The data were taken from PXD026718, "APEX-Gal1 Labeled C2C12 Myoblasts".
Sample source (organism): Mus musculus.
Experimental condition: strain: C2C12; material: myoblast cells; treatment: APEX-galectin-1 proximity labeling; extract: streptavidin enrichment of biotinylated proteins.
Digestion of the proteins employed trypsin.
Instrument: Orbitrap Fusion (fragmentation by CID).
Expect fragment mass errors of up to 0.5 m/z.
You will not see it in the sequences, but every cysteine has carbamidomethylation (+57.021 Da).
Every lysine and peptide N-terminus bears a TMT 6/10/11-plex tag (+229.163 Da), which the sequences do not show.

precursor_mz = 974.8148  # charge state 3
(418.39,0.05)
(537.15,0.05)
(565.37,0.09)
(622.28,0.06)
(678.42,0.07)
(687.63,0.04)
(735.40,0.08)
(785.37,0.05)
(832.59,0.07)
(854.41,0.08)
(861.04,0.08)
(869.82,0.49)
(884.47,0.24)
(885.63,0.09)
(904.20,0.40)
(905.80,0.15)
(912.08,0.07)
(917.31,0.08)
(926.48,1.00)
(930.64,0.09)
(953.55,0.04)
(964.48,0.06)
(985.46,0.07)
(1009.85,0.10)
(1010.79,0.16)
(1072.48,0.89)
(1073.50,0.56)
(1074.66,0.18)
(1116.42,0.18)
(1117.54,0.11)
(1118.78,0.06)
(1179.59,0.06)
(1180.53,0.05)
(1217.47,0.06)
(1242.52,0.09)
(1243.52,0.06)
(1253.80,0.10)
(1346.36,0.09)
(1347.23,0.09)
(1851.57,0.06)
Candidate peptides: {"LQEGGAVTMTCSSEGLPAPEIFWGR": "fairly confident, 90%"}
Modifications: only the fixed ones; Share of listed intensity explained: 62%; Measured neutral mass: 2921.423 Da; Residues the ladder does not order: L1-A6, C11-E14, P17-A18, P19-E20, F22-W23, G24-R25
Interpreted peaks: 565.37 y4 | 678.42 y5 | 785.37 b6 | 869.82 b15^2 | 884.47 b7 | 885.63 b7 iso1 | 904.20 y7 or y16^2 | 917.31 b16-H2O^2 or b16-NH3^2 | 985.46 b8 | 1009.85 b18^2 | 1010.79 y18-H2O^2 | 1072.48 y9 | 1073.50 y9 iso1 | 1116.42 b9 | 1117.54 b9 iso1 | 1179.59 b21^2 | 1217.47 b10 | 1242.52 y11 | 1243.52 y11 iso1 | 1346.36 b23^2